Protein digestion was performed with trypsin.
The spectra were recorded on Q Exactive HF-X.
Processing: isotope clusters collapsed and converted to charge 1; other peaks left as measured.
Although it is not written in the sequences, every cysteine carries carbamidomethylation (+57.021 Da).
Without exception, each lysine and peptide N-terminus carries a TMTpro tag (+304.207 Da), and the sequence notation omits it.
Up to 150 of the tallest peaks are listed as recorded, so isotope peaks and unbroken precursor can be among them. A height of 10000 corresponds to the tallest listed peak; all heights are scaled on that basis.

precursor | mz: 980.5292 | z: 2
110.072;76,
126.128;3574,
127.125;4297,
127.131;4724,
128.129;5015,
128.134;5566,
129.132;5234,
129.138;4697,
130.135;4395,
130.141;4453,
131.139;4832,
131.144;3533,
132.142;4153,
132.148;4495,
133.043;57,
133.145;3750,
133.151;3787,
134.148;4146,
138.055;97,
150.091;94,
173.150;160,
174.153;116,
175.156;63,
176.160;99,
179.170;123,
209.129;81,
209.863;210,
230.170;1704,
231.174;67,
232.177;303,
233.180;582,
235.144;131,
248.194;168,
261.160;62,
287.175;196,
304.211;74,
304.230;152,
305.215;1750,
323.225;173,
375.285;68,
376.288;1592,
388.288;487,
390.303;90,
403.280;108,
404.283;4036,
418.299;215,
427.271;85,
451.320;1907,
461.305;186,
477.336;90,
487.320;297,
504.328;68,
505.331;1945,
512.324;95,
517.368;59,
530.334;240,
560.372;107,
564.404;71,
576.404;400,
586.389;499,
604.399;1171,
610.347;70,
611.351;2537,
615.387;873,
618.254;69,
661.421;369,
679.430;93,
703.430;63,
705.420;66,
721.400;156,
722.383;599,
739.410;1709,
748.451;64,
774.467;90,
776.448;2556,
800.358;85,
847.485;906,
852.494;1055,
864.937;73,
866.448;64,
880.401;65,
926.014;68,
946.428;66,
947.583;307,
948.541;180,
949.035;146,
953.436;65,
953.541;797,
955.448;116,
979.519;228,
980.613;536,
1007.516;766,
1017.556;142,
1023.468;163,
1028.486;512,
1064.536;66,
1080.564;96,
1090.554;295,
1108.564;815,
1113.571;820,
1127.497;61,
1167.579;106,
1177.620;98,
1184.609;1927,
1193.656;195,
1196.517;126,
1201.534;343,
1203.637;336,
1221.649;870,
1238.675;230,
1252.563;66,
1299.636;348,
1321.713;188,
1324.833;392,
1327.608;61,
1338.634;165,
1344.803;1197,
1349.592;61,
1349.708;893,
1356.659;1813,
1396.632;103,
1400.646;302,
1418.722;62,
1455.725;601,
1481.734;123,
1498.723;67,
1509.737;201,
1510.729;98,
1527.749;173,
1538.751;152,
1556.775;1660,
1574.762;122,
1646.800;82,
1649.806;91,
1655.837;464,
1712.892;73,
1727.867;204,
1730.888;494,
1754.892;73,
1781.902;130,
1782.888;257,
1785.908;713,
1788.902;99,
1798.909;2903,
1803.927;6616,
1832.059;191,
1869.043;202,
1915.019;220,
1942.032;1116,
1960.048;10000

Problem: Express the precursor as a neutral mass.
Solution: First m/z − 1.00728, then × 2: 1959.044 Da.

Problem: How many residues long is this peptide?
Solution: It contains 12 residues.

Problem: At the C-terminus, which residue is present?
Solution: K = lysine.

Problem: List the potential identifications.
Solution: VTVGDACTLQCK [99%]

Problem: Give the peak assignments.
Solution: 126.128 [reporter]; 127.125 [reporter]; 127.131 [reporter]; 128.129 [reporter]; 128.134 [reporter]; 129.132 [reporter]; 129.138 [reporter]; 130.135 [reporter]; 130.141 [reporter]; 131.139 [reporter]; 131.144 [reporter]; 132.142 [reporter]; 132.148 [reporter]; 133.043 [Imm-C(cam)]; 133.145 [reporter]; 133.151 [reporter]; 134.148 [reporter]; 305.215 [intact tag]; 376.288 [a1]; 404.283 [b1]; 451.320 [y1]; 477.336 [a2]; 487.320 [b2-H2O]; 505.331 [b2]; 576.404 [a3]; 586.389 [b3-H2O]; 604.399 [b3]; 611.351 [y2]; 661.421 [b4]; 721.400 [y3-H2O]; 722.383 [y3-NH3]; 739.410 [y3]; 748.451 [a5]; 776.448 [b5]; 847.485 [b6]; 852.494 [y4]; 953.541 [y5]; 979.519 [a7]; 1007.516 [b7]; 1080.564 [a8]; 1090.554 [b8-H2O]; 1108.564 [b8]; 1113.571 [y6]; 1167.579 [y7-NH3]; 1184.609 [y7]; 1193.656 [a9]; 1203.637 [b9-H2O]; 1221.649 [b9]; 1299.636 [y8]; 1321.713 [a10]; 1349.708 [b10]; 1356.659 [y9]; 1455.725 [y10]; 1481.734 [a11]; 1509.737 [b11]; 1510.729 [b11 iso1]; 1538.751 [y11-H2O]; 1556.775 [y11]; 1960.048 [prec]

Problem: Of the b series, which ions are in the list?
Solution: b1, b2, b3, b4, b5, b6, b7, b8, b9, b10 and b11.

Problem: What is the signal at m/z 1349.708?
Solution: m/z 1349.708 is b10: the first 10 residues (VTVGDACTLQ), charge 1+.

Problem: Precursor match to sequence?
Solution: The calculated value is m/z 980.5280, and the resulting error is +1.2 ppm.

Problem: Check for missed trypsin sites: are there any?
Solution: None.